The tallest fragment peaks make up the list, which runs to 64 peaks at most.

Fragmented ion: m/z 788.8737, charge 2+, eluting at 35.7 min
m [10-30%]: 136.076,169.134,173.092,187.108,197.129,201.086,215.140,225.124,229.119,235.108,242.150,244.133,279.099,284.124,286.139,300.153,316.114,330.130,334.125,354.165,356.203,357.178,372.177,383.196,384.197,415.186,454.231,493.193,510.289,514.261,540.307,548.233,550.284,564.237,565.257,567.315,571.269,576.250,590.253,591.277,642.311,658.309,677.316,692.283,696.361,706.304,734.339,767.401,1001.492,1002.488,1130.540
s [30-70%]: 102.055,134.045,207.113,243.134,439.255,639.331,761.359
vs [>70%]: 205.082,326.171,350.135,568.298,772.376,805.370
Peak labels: y1 +D at 134.045 | y2 +A at 205.082 | y3 +E at 334.125 | y5 +EL at 576.250 | y7 +PV at 772.376 | b2 +AY at 235.108 | b3 +D at 350.135 | b5 +VD at 564.237 | b6 +L at 677.316 | b7 +G at 734.339 | b8 +A at 805.370 | b10 +PV at 1001.492 | b11 +E at 1130.540 | y3-18 at 316.114 | a2 at 207.113 | int(LGA) at 242.150 | int(DLG) at 286.139 | int(PVE) at 326.171 | int(DVD) at 330.130 | int(ELE-18) at 354.165 | int(DLGA) at 357.178 | int(ELE) at 372.177 | int(PVEL) at 439.255 | int(YDVD) at 493.193 | int(PVELE) at 568.298 | immonium E at 102.055 | immonium Y at 136.076 | b10 M+1 at 1002.488
Candidates:
#1 AYDVDLGAPVELEAD - 99%
Chemical formula: C69H105N15O27; Calculated monoisotopic mass: 1575.7304 Da; Mass error: +1.5 ppm; Share of listed intensity explained: 62%; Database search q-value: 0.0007; Specificity: one end was not made by the enzyme; Residues whose order the peaks leave open: A1-Y2, V4-D5, P9-V10

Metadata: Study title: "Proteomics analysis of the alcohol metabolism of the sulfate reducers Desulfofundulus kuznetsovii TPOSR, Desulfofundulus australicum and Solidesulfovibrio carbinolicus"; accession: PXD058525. Experimental condition: organism: Desulfofundulus kuznetsovii; strain: TPOSR; material: cells; genotype: wild type; treatment: electron donor: butanol; dose: 5 mM; medium: sulfate basal medium with cobalt and vitamin B12; time: mid-exponential phase; setting: 55 °C. Protein digestion was performed with trypsin. How were the spectra acquired? On Orbitrap Exploris 480, using HCD.